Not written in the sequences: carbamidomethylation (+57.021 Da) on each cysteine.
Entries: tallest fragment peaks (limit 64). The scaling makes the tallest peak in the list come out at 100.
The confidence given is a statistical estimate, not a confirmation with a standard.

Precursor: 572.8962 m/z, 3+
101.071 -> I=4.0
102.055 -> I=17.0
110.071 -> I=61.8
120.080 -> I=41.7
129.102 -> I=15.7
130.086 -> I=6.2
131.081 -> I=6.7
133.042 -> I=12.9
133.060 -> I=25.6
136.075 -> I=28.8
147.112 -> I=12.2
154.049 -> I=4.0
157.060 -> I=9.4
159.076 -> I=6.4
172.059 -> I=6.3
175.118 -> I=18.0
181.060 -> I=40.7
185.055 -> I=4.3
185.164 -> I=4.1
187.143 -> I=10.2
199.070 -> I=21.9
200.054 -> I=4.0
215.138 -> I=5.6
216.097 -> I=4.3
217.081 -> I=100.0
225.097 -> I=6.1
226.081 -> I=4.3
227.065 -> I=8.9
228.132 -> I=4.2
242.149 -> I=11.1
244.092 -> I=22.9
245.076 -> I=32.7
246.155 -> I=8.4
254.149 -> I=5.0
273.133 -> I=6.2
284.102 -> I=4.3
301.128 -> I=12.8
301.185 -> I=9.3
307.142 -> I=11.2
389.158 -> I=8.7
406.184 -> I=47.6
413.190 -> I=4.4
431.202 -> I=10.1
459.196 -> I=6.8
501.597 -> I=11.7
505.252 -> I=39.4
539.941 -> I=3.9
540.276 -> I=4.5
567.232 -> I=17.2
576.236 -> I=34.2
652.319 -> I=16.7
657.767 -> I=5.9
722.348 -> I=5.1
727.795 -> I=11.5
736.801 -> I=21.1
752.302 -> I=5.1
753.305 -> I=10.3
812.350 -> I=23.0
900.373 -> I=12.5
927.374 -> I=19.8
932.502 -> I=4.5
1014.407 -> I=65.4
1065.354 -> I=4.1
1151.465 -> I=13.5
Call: DEGTYHSDCFVCAR
Estimated confidence: 0.99
Matched intensity: 69% | Cleavages seen: 11 of 13 | Source protein: Four and a half LIM domains protein 2-like (LOC116299766, A0A6P8IAU5) | Observed mass: 1715.667 Da | Residues the ladder does not order: D1-E2, G3-T4
Assigned peaks: immonium E (102.055), immonium H (110.071), immonium F (120.080), internal GT-CO (131.081), immonium C(cam) (133.042), immonium Y (136.075), internal GT (159.076), y1 (175.118), a2 (217.081), internal HS (225.097), b2-H2O (227.065), b2 (245.076), y2 (246.155), internal YH-CO (273.133), internal YH (301.128), y3-NH3 (389.158), y3 (406.184), internal GTYH (459.196), y4 (505.252), y9-H2O²⁺ (567.232), y9²⁺ (576.236), y5 (652.319), y10²⁺ (657.767), y12-H2O²⁺ (727.795), y12²⁺ (736.801), y6 (812.350), y7 (927.374), y8 (1014.407), b9 (1065.354), y9 (1151.465)

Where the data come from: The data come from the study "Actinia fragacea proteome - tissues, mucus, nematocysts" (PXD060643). The sample is from Actinia fragacea. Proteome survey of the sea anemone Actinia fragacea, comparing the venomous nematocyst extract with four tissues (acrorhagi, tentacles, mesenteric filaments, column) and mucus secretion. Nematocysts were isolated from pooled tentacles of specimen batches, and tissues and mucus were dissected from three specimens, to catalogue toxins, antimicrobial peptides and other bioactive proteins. Sample details: extract: SDT buffer protein extract, trypsin digest. Proteins were subjected to digestion with trypsin. Spectra from Q Exactive HF.